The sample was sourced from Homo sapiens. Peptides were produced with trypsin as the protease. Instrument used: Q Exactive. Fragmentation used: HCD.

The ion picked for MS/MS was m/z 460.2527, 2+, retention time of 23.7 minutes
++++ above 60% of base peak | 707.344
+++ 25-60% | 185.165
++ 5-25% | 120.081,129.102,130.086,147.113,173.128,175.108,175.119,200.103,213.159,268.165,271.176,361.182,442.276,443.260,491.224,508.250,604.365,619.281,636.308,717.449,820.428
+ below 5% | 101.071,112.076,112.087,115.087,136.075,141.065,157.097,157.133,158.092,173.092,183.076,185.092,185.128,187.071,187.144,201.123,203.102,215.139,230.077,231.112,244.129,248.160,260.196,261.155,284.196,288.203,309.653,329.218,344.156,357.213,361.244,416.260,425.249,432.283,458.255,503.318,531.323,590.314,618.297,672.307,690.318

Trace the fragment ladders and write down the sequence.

The precursor m/z of 460.2527 at charge 2+ translates to a neutral mass of 918.491 Da.

y ladder from the C-terminus, baseline water + proton = 19.018:
y1 175.119: +156.101 = R
y? 361.182: +186.063 = tentatively W, or A + D, or E + G, order unknown
y? 508.250: +147.068 = F
y? 636.308: +128.058 = Q
y? 707.344: +71.036 = A
y? 820.428: +113.084 = L/I
What remains between the final y ion and the whole peptide (MH+)? 99.07 = V

Series: b; read from: N-terminus; start: a proton (1.007):
b2 213.159: +212.152 = tentatively L/I + V, order unknown
b3 284.196: +71.037 = A

Combined: VLAQF[186.063]R. These steps give only the mass of each gap. Leu and Ile weigh the same, so both are written L.

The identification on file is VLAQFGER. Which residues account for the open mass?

GE accounts for the 186.063 gap (calc. 186.064).
Calculated mass 918.492 Da; observed 918.491 Da.

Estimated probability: 99%
Peaks accounted for:
175.12: y1 +R
361.18: y3 +GE
508.25: y4 +F
636.31: y5 +Q
707.34: y6 +A
820.43: y7 +L
213.16: b2 +VL
284.20: b3 +A
158.09: y1-NH3
344.16: y3-NH3
491.22: y4-NH3
618.30: y5-H2O
619.28: y5-NH3
309.65: y5-H2O^2+
690.32: y6-NH3
185.17: a2
157.13: int. LA-CO
185.13: int. LA
187.07: int. GE
200.10: int. AQ
101.07: Imm-Q
112.09: Imm-R-NH3
120.08: Imm-F